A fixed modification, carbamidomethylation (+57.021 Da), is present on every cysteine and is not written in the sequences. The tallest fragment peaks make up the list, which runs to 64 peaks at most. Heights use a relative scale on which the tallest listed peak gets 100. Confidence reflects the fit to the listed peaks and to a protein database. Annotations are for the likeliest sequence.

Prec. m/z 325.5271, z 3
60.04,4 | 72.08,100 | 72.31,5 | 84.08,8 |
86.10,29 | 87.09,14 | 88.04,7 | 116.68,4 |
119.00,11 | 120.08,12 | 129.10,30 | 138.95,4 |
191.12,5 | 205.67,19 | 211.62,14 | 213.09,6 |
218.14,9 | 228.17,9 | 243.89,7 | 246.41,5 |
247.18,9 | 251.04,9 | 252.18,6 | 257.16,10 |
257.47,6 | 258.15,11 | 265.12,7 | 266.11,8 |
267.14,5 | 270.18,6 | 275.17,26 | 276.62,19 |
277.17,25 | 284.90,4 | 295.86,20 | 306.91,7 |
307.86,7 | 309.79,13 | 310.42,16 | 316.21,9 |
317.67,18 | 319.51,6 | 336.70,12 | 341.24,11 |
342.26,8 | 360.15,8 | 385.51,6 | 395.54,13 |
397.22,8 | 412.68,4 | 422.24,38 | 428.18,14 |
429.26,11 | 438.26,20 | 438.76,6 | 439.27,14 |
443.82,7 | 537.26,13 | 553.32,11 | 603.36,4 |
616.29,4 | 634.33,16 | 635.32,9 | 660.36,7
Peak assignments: 275.17 y3+; 422.24 y4+; 537.26 y5+; 634.33 y6+; 317.67 y6++; 438.26 y8++; 228.17 b2+; 277.17 b5++; 72.08 Imm-V; 86.10 Imm-L/I; 88.04 Imm-D; 120.08 Imm-F
Proposed peptide: VKIPDFGAK
Match confidence: 0.98
Error: -0.2 ppm
Explained intensity: 40%
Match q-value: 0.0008
Residues whose order the peaks leave open: G7-K9

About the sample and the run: Sample from Morus alba. Conditions of this sample: material: suspension culture cells; extract: total protein, phenol extraction, tryptic digest; time: 24 h. Digestion enzyme: trypsin. Mass spectrometer: 6550 iFunnel Q-TOF LC/MS. Fragmentation method: CID.